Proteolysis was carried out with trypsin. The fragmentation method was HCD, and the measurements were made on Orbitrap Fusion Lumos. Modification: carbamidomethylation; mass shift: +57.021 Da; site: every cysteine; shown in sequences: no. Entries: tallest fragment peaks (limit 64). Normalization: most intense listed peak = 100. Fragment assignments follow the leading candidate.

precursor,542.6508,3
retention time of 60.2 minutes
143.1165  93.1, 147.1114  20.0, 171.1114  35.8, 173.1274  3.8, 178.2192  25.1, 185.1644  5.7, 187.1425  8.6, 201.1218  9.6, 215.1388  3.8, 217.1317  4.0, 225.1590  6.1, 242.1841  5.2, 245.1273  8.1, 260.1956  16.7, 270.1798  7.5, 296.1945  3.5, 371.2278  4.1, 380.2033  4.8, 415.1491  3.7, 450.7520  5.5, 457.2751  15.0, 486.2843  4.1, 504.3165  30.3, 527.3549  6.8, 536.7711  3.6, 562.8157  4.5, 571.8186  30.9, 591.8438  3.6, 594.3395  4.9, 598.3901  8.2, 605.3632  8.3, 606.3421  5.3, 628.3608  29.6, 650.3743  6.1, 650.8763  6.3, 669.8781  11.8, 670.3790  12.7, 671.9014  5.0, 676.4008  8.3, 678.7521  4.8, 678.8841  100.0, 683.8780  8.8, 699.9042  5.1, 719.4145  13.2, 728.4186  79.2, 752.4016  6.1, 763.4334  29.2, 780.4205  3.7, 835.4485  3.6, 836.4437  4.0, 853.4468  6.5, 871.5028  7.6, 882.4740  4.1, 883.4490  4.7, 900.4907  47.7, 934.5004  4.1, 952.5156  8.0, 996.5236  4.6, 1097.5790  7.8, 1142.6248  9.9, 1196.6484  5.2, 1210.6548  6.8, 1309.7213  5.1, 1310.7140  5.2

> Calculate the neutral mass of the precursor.
1624.931 Da = 3 × (m/z − 1.00728).

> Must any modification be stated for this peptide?
Yes. What should be reported: a diglycine remnant of ubiquitin on K6.

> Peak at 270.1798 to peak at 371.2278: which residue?
The gap equals 101.0480 and corresponds to threonine (T), which has a residue mass of 101.0477.

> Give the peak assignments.
ion	m/z
y1	147.1114
y2	260.1956
y4	504.3165
y5	605.3632
y6	676.4008
y7	763.4334
y8	900.4907
y8^2	450.7520
y9	1142.6248
y9^2	571.8186
y10^2	628.3608
y11^2	678.8841
y12^2	728.4186
b2	171.1114
b3	270.1798
b4	371.2278
b12^2	683.8780
y8-H2O	882.4740
y9-H2O^2	562.8157
y11-H2O^2	669.8781
y12-H2O^2	719.4145
a2	143.1165
a3	242.1841
int. VT-CO	173.1274
int. TL-CO	187.1425
int. VT	201.1218
int. TL	215.1388
int. PF-CO	217.1317
int. PF	245.1273
int. K[GG]H	380.2033
int. TLK[GG]	457.2751
y11-H2O^2 isotope	670.3790

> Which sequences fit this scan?
GLVTLK[GG]HSATPFLK - very strong, 99%

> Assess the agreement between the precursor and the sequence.
+0.3 ppm, based on a calculated m/z of 542.6506.

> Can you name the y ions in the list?
y1, y2, y4, y5, y6, y7, y8, y9, y10, y11 and y12.

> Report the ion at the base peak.
The annotation at m/z 678.8841 is y11^2, which stands for the last 11 residues (TLKHSATPFLK), charge 2+.

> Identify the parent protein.
Asparagine synthetase [glutamine-hydrolyzing] (ASNS, P08243), residues 163 to 176.